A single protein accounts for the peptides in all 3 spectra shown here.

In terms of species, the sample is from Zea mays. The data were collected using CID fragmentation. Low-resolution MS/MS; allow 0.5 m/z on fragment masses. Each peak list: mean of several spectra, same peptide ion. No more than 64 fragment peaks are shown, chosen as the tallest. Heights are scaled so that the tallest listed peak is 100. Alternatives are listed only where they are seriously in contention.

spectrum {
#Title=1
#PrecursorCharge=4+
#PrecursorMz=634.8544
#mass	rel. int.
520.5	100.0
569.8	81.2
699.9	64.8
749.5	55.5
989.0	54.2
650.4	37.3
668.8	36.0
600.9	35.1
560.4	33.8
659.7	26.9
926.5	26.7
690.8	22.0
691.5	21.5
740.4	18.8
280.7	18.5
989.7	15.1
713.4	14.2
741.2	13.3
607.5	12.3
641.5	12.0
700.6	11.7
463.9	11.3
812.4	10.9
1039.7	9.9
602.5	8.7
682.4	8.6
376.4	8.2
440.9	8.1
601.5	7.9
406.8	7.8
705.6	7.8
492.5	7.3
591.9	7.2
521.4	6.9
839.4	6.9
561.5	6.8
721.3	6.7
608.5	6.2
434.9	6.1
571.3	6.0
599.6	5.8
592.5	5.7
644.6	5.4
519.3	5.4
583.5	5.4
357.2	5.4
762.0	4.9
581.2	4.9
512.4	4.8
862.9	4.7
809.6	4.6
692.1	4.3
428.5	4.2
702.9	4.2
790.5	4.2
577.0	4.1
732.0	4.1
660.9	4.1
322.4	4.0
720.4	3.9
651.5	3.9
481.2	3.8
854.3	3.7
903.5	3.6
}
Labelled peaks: 376.4 -> y(1) +K[TMT6plex] | 560.4 -> y(3) +PS | 280.7 -> y(3)^2 | 600.9 -> y(9)^2 | 650.4 -> y(10)^2 +V | 699.9 -> y(11)^2 +V | 749.5 -> y(12)^2 +V | 862.9 -> y(14)^2 +NL | 713.4 -> b(4) | 812.4 -> b(5) +V | 926.5 -> b(6) +N | 463.9 -> b(6)^2 | 1039.7 -> b(7) +L | 668.8 -> b(10)^2 +VVV | 989.0 -> b(16)^2 | 641.5 -> y(10)-H2O^2 | 690.8 -> y(11)-H2O^2 | 520.5 -> b(7)^2 or y(8)^2 | 569.8 -> b(8)^2 or y(14)-H2O^3 | 561.5 -> y(3) isotope
Call: [TMT6plex]-LQELVNLVVVC[Carbamidomethyl]GDHGNPSK[TMT6plex], very strong, 99%

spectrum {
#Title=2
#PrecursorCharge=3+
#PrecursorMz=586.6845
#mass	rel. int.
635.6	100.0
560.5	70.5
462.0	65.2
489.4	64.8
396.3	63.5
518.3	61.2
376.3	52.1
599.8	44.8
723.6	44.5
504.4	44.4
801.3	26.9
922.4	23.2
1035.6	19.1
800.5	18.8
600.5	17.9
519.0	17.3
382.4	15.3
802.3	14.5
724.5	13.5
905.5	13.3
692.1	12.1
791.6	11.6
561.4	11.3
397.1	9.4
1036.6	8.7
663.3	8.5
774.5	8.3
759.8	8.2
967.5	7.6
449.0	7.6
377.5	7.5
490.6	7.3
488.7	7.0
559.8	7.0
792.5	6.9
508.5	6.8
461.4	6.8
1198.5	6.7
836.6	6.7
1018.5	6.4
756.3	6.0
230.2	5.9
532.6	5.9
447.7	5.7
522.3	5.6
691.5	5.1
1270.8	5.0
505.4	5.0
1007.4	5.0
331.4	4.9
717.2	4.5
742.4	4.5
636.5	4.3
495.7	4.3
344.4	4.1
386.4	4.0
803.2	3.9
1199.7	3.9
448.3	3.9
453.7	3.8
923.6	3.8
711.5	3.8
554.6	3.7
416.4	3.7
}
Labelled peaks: 376.3 -> y(1) +K[TMT6plex] | 489.4 -> y(2) +L | 560.5 -> y(3) +A | 723.6 -> y(4) +Y | 836.6 -> y(5) +L | 967.5 -> y(6) +M | 386.4 -> b(1) +[TMT6plex]-R | 791.6 -> b(4) +YLE | 396.3 -> b(4)^2 | 922.4 -> b(5) +M | 462.0 -> b(5)^2 | 1035.6 -> b(6) +L | 518.3 -> b(6)^2 | 1198.5 -> b(7) +Y | 599.8 -> b(7)^2 | 635.6 -> b(8)^2 +A | 692.1 -> b(9)^2 +L | 774.5 -> b(4)-NH3 | 905.5 -> b(5)-NH3 | 377.5 -> y(1) isotope | 490.6 -> y(2) isotope | 561.4 -> y(3) isotope | 724.5 -> y(4) isotope | 792.5 -> b(4) isotope | 923.6 -> b(5) isotope | 1036.6 -> b(6) isotope
Call: [TMT6plex]-RYLEMLYALK[TMT6plex], very strong, 99%

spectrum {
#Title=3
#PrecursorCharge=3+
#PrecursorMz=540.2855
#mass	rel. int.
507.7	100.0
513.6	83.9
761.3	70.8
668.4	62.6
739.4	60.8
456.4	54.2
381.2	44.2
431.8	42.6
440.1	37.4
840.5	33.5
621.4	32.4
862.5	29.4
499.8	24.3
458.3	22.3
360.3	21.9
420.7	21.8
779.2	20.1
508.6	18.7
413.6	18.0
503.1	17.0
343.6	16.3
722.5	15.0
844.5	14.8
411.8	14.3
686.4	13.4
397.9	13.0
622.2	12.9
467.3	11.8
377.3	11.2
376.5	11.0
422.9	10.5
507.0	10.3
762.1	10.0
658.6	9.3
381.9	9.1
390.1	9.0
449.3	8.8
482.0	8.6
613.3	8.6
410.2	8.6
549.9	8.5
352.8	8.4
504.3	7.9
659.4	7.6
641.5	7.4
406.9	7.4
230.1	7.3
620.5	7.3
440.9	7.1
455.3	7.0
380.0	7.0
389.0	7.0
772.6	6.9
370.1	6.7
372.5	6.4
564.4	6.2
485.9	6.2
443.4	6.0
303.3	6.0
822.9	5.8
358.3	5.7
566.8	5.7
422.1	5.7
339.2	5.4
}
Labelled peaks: 303.3 -> y(2) +QR | 360.3 -> y(3) +G | 621.4 -> y(5) +TC[Carbamidomethyl] | 722.5 -> y(6) +T | 779.2 -> y(7) +G | 390.1 -> y(7)^2 | 456.4 -> b(2) +[TMT6plex]-LL | 668.4 -> b(4) +PD | 739.4 -> b(5) +A | 840.5 -> b(6) +T | 420.7 -> b(6)^2 | 449.3 -> b(7)^2 +G | 499.8 -> b(8)^2 +T | 411.8 -> b(6)-H2O^2 | 622.2 -> y(5) isotope
Call: [TMT6plex]-LLPDATGTTC[Carbamidomethyl]GQR, very strong, 99%

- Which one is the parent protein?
  Sucrose synthase 2 (SUS1, P49036).

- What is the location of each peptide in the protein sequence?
  LLPDATGTTCGQR (343-355), LQELVNLVVVCGDHGNPSK (603-621), RYLEMLYALK (788-797).

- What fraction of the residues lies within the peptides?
  42 out of 816 residues (5%).